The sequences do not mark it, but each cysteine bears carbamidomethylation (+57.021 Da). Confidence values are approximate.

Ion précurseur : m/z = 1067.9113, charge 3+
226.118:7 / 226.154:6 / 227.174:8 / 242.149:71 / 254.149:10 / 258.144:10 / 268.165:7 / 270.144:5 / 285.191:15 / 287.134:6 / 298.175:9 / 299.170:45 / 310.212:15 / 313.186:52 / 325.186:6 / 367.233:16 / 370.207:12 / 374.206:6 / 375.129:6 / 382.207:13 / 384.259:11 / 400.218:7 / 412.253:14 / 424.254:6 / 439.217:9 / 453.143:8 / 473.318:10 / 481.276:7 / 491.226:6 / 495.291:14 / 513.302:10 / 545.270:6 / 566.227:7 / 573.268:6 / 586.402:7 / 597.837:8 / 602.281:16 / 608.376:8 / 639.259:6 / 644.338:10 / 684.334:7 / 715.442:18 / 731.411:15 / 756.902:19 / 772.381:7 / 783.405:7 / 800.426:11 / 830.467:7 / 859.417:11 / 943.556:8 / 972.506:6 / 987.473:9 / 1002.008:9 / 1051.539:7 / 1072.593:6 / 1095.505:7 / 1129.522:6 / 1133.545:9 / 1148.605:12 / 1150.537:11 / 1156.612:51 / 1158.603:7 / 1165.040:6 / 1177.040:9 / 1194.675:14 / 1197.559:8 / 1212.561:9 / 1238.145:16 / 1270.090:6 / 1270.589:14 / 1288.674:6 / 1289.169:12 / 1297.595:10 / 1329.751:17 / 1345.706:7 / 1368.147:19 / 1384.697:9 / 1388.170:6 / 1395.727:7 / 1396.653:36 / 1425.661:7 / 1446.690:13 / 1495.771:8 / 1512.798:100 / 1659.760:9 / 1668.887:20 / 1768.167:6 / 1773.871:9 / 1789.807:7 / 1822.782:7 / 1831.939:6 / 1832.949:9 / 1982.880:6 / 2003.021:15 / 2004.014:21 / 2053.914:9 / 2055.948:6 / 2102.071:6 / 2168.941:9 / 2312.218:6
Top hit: GQILTLTYPIVGNYGVPNTQELDEIGLRK
Certainty: 99%
Modifications: none
Theoretical neutral mass: 3200.7081 Da
Precursor mass error: +1.2 ppm
Intensity explained: 45%
Backbone bonds with an ion: 17 of 28
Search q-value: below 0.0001
Observed mass: 3200.712 Da
Fragment assignments:
m/z 254.149: GVP internal
m/z 285.191: y5-NH3 2+
m/z 299.170: b3
m/z 310.212: PIV internal
m/z 367.233: PIVG internal
m/z 374.206: YPI internal
m/z 384.259: a4
m/z 412.253: b4
m/z 473.318: y4
m/z 481.276: PIVGN internal
m/z 495.291: b5-H2O
m/z 513.302: b5
m/z 586.402: y5
m/z 608.376: b6-H2O
m/z 644.338: PIVGNY internal
m/z 715.442: y6
m/z 756.902: y13 2+
m/z 830.467: y7
m/z 943.556: y8
m/z 1002.008: y18 2+
m/z 1051.539: y19 2+
m/z 1072.593: y9
m/z 1156.612: y21 2+
m/z 1238.145: y22 2+
m/z 1288.674: y23 2+
m/z 1289.169: y23 2+ M+1
m/z 1395.727: y25 2+
m/z 1495.771: y13-NH3
m/z 1512.798: y13
m/z 1668.887: y15
m/z 1831.939: y16
m/z 1832.949: y16 M+1
m/z 2003.021: y18
m/z 2004.014: y18 M+1
m/z 2102.071: y19
m/z 2312.218: y21

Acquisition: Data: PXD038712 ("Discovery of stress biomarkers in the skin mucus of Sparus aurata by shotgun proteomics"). Source organism: Sparus aurata. Experimental condition: material: skin mucus; treatment: hypoxia. Proteins were subjected to digestion with trypsin. Note that the instrument was Q Exactive.